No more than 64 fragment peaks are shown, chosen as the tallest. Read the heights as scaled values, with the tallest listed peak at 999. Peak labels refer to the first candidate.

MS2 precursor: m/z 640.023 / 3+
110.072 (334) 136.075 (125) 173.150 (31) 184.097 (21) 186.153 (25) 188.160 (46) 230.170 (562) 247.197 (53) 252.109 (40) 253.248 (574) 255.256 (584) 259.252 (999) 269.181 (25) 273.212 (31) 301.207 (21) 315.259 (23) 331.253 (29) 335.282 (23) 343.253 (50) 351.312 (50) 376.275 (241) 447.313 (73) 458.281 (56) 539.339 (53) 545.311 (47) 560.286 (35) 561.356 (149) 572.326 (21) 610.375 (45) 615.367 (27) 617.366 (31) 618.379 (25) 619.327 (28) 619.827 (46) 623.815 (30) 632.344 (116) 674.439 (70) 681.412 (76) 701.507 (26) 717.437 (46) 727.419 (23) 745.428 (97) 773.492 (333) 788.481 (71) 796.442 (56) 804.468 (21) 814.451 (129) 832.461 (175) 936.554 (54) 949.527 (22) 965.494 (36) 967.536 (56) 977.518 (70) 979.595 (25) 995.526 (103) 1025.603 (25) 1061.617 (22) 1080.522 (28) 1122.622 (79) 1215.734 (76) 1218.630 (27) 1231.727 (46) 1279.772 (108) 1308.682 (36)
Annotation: {"376.275": "y1 +K[TMT6plex]", "539.339": "y2 +Y", "610.375": "y3 +A", "681.412": "y4 +A", "796.442": "y5 +D", "301.207": "b1 +[TMT6plex]-A", "773.492": "b3 +K[TMT6plex]D", "936.554": "b4 +Y", "1122.622": "b6 +AN[Deamidated]", "619.327": "b7++ +D", "1308.682": "b8 +A", "273.212": "a1", "136.075": "immonium Y", "230.170": "cleaved tag"}
Leading candidate: [TMT6plex]-AK[TMT6plex]DYAN[Deamidated]DAAYK[TMT6plex]
Assignment confidence: 0.98
Not ruled out: none
Mods: a TMT 6/10/11-plex tag on the N-terminus, a TMT 6/10/11-plex tag on K2, deamidation on N6 and a TMT 6/10/11-plex tag on K11
Chemical formula: C78[13C]12H139N16[15N]3O26
Calculated monoisotopic mass: 1917.0452 Da
Explained intensity: 26%
Protein match: Uncharacterized protein (KIW84_040763, A0A9D5AKI1)
Location: 370-380
Organism: Pisum sativum
Precursor neutral mass: 1917.047 Da
Residues the ladder does not order: K2-D3, A5-N6

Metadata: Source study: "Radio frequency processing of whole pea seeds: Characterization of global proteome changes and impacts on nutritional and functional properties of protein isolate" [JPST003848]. In terms of species, the sample is from Lathyrus oleraceus subsp. oleraceus. The proteins had been digested by trypsin. Spectra from Q Exactive.